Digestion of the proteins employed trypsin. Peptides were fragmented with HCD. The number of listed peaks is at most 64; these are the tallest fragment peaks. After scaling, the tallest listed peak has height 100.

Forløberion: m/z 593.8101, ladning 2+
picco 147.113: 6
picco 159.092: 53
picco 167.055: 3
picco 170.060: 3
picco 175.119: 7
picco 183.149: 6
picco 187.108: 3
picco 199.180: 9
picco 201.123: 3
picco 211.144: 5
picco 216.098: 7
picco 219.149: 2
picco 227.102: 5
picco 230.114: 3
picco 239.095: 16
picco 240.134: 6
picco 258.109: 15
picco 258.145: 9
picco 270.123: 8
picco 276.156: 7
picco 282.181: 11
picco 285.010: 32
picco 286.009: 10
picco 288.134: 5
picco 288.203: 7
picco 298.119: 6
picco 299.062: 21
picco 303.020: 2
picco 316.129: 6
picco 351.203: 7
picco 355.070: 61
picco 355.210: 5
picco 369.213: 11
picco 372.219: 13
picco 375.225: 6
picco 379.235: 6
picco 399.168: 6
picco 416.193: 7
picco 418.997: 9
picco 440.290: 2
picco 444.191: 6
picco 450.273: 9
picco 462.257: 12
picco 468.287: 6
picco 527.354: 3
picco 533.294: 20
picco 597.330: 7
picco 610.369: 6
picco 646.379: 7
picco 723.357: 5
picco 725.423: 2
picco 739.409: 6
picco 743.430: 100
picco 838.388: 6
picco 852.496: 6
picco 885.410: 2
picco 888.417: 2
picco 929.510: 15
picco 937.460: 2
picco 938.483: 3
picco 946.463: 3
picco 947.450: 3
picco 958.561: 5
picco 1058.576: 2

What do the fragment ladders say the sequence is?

With a charge of 2+, the precursor at m/z 593.8101 amounts to 1185.606 Da as a neutral molecule.

y ions: C-terminus first, starting mass water plus a proton (19.018):
y1 147.113: +128.095 = K
y2 276.156: +129.043 = E
y3 375.225: +99.069 = V
y4 462.257: +87.032 = S
y5 533.294: +71.037 = A
y6 646.379: +113.085 = L/I
y7 743.430: +97.051 = P
y8 929.510: +186.080 = W
What remains between the final y ion and the whole peptide (MH+)? 257.10 = possibly A + W, or C(+57.02) + P, or E + Q

Take a proton (1.007) as the start and read the b series from the N-terminus:
b 258.109: +257.102 = possibly A + W, or C(+57.02) + P, or E + Q
b 444.191: +186.082 = W

These steps get as far as <257.102>WPLASVEK, leaving the gaps open. Read L as L or I.

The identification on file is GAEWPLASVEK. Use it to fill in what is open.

GAE accounts for the 257.102 gap (calc. 257.101).
Peptide mass: 1185.603 Da (calculated).

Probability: 99%
Ions assigned: {"y1": 147.113, "imm(W)": 159.092, "int. PL-CO": 183.149, "int. SV": 187.108, "int. PL": 211.144, "a3": 230.114, "b3": 258.109, "y2-H2O": 258.145, "y2": 276.156, "int. PLA": 282.181, "int. EW-CO": 288.134, "int. EW-H2O": 298.119, "int. EW": 316.129, "int. PLAS": 369.213, "y7 2+": 372.219, "y3": 375.225, "a4": 416.193, "b4": 444.191, "y4": 462.257, "y5": 533.294, "int. PLASVE": 597.330, "y6": 646.379, "y7-H2O": 725.423, "y7": 743.430, "y8": 929.510}